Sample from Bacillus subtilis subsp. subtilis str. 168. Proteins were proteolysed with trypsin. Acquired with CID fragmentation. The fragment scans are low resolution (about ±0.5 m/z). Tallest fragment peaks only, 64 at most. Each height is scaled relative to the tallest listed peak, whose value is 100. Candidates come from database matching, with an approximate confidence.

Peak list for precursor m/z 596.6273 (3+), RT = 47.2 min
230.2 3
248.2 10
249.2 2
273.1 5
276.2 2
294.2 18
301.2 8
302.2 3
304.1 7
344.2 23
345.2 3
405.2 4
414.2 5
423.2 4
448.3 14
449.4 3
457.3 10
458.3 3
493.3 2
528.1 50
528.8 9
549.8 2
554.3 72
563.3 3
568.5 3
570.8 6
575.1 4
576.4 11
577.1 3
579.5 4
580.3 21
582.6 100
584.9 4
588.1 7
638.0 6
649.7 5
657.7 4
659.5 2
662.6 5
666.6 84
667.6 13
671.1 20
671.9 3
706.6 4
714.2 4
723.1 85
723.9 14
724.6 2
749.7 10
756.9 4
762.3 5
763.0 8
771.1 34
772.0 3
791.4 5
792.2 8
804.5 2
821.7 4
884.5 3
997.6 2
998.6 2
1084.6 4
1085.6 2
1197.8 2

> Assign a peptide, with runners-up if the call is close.
[+43.0058]-YHLGANRELQDAETK
Posterior probability: 85%
Also possible: something unlisted (15%)

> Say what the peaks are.
230.2 y2-H2O | 248.2 y2 | 344.2 b2 | 448.3 y4 | 449.4 y4 isotope | 457.3 b3 | 458.3 b3 isotope | 528.1 y14+++ | 563.3 y5 | 638.0 y11++ | 666.6 y12++ | 671.1 b11++ | 706.6 b12++ | 723.1 y13++ | 771.1 b13++ | 791.4 y14++ | 804.5 y7

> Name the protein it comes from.
2-oxoglutarate dehydrogenase E1 component (odhA, P23129), residues 297 to 311.